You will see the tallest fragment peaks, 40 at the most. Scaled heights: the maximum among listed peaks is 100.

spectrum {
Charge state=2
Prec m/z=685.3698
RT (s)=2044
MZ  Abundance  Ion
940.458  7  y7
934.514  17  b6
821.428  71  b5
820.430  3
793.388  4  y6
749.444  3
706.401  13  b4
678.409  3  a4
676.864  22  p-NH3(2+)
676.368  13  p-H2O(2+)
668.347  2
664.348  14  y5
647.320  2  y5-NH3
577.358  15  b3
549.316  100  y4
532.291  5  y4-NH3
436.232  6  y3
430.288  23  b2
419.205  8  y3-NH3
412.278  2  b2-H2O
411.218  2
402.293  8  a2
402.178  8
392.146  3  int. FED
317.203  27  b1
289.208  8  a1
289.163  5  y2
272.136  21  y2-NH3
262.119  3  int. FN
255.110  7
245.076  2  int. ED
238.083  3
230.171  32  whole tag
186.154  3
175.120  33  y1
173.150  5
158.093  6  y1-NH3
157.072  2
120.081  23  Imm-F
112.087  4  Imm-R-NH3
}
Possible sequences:
1. (+229.16)-SLFEDLFNR - very high, 99%
PTMs: a TMT 6/10/11-plex tag on the N-terminus
Monoisotopic mass: 1368.7241 Da
Error: +0.7 ppm
Cleavages seen: 8 of 8
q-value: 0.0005
Source protein: Uncharacterized protein (CHLRE_08g362550v5, A8J4D6)
Location: 240-248
Organism: Chlamydomonas reinhardtii
Observed mass: 1368.725 Da

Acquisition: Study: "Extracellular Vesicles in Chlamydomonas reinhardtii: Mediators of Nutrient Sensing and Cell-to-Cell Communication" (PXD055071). Sample source (organism): Chlamydomonas reinhardtii. Recorded for this sample: material: extracellular vesicles from culture medium. Proteolysis: trypsin. Fragmentation: HCD; instrument: Orbitrap Fusion.